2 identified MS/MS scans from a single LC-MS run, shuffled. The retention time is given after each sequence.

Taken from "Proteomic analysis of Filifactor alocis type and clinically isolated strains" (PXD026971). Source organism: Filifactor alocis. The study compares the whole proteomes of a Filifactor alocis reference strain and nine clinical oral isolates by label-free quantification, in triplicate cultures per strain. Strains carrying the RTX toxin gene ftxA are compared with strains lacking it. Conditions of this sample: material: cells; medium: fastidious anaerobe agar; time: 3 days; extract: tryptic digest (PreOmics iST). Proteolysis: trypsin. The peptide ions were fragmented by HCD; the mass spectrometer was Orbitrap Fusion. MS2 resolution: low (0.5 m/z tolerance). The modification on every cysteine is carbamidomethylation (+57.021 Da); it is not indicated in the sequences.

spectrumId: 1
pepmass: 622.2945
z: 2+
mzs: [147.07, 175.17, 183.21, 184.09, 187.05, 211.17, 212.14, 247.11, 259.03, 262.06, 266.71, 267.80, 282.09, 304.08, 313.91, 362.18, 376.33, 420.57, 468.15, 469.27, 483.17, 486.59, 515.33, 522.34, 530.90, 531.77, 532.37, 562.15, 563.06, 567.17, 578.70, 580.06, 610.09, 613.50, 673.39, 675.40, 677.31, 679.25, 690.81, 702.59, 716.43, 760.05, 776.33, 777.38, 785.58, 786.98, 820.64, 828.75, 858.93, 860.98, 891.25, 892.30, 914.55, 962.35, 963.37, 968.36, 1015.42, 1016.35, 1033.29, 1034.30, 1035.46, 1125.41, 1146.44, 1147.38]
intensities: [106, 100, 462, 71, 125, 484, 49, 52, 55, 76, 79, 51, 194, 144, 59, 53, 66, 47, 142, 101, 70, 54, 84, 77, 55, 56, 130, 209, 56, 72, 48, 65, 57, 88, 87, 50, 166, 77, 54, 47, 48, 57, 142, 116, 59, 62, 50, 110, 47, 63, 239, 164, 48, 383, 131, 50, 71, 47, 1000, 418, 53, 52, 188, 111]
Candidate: PLAADVDEEER
ID confidence: 99%
Ions assigned: y1 at 175.17, y2 at 304.08, y4 at 562.15, y5 at 677.31, y6 at 776.33, y7 at 891.25, y8 at 962.35, y9 at 1033.29, y10 at 1146.44, b2 at 211.17, b3 at 282.09, b5 at 468.15, b6 at 567.17, y9-H2O at 1015.42, a2 at 183.21, prec-H2O++ at 613.50, y4 iso1 at 563.06, y7 iso1 at 892.30, y8 iso1 at 963.37, y9 iso1 at 1034.30, y10 iso1 at 1147.38
Eluted at 40.5 min

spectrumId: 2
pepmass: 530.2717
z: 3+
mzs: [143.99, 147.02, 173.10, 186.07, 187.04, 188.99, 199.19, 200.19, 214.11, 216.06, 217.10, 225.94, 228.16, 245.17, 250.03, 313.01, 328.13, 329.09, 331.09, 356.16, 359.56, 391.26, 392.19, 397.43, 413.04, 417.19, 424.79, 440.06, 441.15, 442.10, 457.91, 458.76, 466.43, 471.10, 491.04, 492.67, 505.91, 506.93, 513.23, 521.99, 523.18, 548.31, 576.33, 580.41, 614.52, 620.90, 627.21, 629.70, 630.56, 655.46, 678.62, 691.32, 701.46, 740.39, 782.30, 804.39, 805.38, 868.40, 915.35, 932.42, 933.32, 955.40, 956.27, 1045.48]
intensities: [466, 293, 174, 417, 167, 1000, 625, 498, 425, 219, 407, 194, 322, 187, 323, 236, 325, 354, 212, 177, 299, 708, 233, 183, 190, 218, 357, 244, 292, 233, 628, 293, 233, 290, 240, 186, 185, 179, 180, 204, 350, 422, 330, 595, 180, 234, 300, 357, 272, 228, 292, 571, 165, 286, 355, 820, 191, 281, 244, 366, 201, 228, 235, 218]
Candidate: DTNVNIQIDGKPM[Oxidation]K
ID confidence: 98%
Ions assigned: y1 at 147.02, y3 at 391.26, y5 at 576.33, y6 at 691.32, y7 at 804.39, y8 at 932.42, y9 at 1045.48, y9++ at 523.18, y10++ at 580.41, y11++ at 629.70, b2 at 217.10, b3 at 331.09, b3-H2O at 313.01, a2 at 188.99, y3 iso1 at 392.19, y7 iso1 at 805.38, y8 iso1 at 933.32
Eluted at 43.5 min